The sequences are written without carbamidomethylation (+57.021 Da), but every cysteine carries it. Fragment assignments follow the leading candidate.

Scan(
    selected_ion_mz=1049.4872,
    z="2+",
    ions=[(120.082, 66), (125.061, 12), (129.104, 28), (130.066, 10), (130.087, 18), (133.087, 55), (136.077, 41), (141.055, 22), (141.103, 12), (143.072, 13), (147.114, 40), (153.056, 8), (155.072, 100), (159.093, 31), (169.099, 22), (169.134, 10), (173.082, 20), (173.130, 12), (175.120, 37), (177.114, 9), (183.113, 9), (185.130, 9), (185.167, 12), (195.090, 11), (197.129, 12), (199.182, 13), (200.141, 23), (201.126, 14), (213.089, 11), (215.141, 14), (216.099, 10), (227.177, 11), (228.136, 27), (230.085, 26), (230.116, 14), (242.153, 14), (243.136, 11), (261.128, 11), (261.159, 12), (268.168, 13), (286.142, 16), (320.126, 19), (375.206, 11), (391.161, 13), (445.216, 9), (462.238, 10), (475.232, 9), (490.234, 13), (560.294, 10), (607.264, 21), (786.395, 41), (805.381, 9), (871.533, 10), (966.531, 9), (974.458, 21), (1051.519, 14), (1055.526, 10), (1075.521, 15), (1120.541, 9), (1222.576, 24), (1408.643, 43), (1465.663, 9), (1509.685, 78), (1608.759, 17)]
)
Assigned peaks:
mz,ion
175.120,y(1) +R
560.294,y(4) +QWA
786.395,y(6) +PE
974.458,y(8) +GM
1222.576,y(10) +FT
1408.643,y(12) +GE
1509.685,y(13) +T
1608.759,y(14) +V
490.234,b(5)
129.104,a(2)
462.238,a(5)
286.142,internal-DAV
320.126,internal-GFD
391.161,internal-GFDA
120.082,imm(F)
159.093,imm(W)
Candidate: VGFDAVTGEFTGMPEQWAR (confidence 90%)
Modifications: none
Theoretical neutral mass: 2096.9626 Da
Observed mass: 2096.960 Da
Stretches of unproven order: V1-A5, G8-E9, F10-T11, G12-M13, P14-E15, Q16-A18

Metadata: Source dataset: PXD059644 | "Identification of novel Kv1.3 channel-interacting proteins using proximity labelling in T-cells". The origin of the sample is Homo sapiens. Sample details: strain: Jurkat clone E6-1; material: cells; medium: RPMI-1640 with 10% FBS. For digestion, trypsin was used. MS/MS acquired on Q Exactive. Charge deconvolution was applied to those fragments whose charge was readable.